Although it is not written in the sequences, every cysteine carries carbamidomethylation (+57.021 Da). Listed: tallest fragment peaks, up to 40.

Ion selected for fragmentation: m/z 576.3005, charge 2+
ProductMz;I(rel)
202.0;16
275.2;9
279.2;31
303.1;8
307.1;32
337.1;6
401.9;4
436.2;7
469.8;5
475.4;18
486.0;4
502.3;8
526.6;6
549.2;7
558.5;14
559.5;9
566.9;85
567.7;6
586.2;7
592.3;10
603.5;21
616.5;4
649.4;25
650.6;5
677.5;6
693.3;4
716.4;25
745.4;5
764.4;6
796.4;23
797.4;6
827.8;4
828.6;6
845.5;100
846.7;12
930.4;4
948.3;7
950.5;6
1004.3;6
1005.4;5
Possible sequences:
* YE[Methyl]ELQSLAGK: highly likely
Mods: methylation on E2 | Precursor error: -0.5 ppm | Intensity explained: 68% | Cleavages seen: 6 of 9 | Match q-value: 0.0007 | Protein match: Keratin, type II cytoskeletal 8 (KRT8, P05787) | Taxon: Homo sapiens | Order not fixed by the main ion series: Y1-E2, A8-K10
What each peak is: y8 at 845.5; p-H2O²⁺ at 566.9; b2 at 307.1; a2 at 279.2; a5 at 649.4; y7 at 716.4; y6 at 603.5; y5 at 475.4; y3 at 275.2; b3 at 436.2; y6-NH3 at 586.2; b4 at 549.2; b6 at 764.4; b5 at 677.5; y8-NH3 at 828.6; b8-H2O at 930.4

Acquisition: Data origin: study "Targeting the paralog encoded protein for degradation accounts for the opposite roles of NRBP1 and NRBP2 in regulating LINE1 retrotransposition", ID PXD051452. Material from Homo sapiens was analysed. Conditions of this sample: strain: MCF-7; material: cells; extract: immunoprecipitate, in-gel trypsin digest. Protease used: trypsin. The fragment scans are low resolution (about ±0.5 m/z).